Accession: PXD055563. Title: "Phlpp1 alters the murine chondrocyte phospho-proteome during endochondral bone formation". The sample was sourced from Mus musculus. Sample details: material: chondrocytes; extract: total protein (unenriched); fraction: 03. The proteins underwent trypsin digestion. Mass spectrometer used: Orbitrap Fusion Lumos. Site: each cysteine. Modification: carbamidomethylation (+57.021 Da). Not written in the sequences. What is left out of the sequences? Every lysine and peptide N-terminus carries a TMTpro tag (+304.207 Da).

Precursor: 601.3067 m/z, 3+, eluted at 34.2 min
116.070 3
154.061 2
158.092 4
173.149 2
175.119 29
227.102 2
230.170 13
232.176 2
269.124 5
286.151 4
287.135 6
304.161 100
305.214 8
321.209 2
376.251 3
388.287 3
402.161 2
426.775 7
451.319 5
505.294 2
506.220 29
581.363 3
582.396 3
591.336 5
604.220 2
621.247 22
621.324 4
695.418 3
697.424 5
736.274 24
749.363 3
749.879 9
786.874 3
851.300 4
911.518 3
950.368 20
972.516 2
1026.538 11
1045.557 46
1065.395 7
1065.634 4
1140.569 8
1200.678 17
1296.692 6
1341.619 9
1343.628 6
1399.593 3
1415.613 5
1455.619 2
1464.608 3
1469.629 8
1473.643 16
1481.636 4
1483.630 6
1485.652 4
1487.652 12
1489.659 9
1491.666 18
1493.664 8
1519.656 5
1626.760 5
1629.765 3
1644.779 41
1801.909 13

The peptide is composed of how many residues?
A total of 10 residues.

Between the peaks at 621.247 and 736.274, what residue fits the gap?
The distance between the peaks is 115.027, which fits the residue mass of aspartate (D), 115.027.

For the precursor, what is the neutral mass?
That works out to 1800.898 Da: (m/z − 1.00728) × 3.

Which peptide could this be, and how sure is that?
  KDVDDDSDER: 99%

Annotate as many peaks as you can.
175.119 (y1), 304.161 (y2), 506.220 (y4), 621.247 (y5), 736.274 (y6), 851.300 (y7), 950.368 (y8), 1065.395 (y9), 426.775 (b2++), 591.336 (b5++), 1296.692 (b6), 749.879 (b8++), 158.092 (y1-NH3), 286.151 (y2-H2O), 287.135 (y2-NH3), 402.161 (y3-NH3), 604.220 (y5-NH3), 1801.909 (precursor), 305.214 (tag ion)

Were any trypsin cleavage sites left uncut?
1 (after K1).